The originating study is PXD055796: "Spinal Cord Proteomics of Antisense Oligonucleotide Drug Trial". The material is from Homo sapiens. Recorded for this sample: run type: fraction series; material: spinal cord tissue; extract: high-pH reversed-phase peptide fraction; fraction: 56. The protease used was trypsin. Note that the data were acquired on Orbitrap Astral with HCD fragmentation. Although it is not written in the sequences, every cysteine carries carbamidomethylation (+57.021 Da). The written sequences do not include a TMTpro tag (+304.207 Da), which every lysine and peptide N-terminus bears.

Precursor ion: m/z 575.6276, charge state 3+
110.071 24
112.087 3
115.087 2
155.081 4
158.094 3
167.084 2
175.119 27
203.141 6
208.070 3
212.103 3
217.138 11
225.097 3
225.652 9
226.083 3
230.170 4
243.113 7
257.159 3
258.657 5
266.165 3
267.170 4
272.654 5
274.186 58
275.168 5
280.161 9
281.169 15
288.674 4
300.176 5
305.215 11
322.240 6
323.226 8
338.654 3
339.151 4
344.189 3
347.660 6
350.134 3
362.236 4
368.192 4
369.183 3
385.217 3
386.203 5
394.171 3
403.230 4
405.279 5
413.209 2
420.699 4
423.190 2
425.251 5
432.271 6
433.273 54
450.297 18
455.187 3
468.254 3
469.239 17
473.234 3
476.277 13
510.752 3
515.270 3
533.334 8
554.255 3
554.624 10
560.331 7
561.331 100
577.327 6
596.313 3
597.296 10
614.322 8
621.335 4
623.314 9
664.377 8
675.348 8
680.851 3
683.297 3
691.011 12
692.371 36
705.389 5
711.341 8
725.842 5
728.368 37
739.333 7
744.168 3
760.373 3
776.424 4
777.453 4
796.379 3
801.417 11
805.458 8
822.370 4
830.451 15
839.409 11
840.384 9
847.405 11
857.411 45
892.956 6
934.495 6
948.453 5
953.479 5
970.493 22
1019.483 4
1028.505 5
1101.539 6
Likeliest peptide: GNTQATSHSFDVR via the M+1 peak
Posterior probability: 85%
Not ruled out: QQMLEWEMAVR 10%
Formula: C66[13C]7H115N21[15N]2O25
Explained intensity: 22%
Bond coverage: 10 of 12
Observed mass: 1723.861 Da (M+1 peak)
Order not fixed by the main ion series: S9-D11
Peaks accounted for, assuming the first:
110.071  Imm-H
112.087  Imm-R-17
158.094  y1-17
175.119  y1
257.159  y2-17
274.186  y2
305.215  cleaved tag
350.134  internal-SFD
362.236  b1
476.277  b2
577.327  b3
623.314  y5
705.389  b4
725.842  b11^2
760.373  y6
776.424  b5
847.405  y7
948.453  y8
1019.483  y9